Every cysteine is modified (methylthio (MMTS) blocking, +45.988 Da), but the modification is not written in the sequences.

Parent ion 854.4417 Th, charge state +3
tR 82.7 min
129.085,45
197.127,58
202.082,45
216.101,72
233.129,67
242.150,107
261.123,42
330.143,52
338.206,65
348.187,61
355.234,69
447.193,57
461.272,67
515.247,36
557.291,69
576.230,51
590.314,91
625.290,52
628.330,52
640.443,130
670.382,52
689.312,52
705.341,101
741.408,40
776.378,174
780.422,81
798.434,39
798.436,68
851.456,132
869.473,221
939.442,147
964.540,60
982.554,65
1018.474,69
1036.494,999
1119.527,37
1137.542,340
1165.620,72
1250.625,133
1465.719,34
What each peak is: 348.187 = y3+ | 461.272 = y4+ | 590.314 = y5+ | 705.341 = y6+ | 776.378 = y7+ | 939.442 = y8+ | 1036.494 = y9+ | 1137.542 = y10+ | 1250.625 = y11+ | 1465.719 = y13+ | 242.150 = b2+ | 355.234 = b3+ | 557.291 = b5+ | 670.382 = b6+ | 798.436 = b7+ | 869.473 = b8+ | 982.554 = b9+ | 1119.527 = y10-H2O+ | 338.206 = b3-NH3+ | 780.422 = b7-H2O+ | 851.456 = b8-H2O+ | 964.540 = b9-H2O+ | 1165.620 = b11-H2O+ | 202.082 = internal NS | 233.129 = internal PY-CO | 261.123 = internal PY | 330.143 = internal NSQ | 576.230 = internal PYADE | 689.312 = internal PYADEL
Possible peptides:
1) QLLSDLQALNSQLTPYADELNSK [99%]
Modifications: none
Formula: C111H181N29O40
Calculated monoisotopic mass: 2560.3021 Da
Bond coverage: 17 of 22
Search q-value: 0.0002
Source protein: Apolipoprotein A-IV (apoeb, A0AAD8CTK5)
Protein positions: 106-128
Neutral mass: 2560.303 Da

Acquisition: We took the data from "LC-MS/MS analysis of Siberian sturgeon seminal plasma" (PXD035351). Derived from Acipenser baerii. The sample: material: seminal plasma; treatment: LH-RH injection. Peptides were produced with trypsin as the protease. MS/MS acquired on Orbitrap Exploris 480.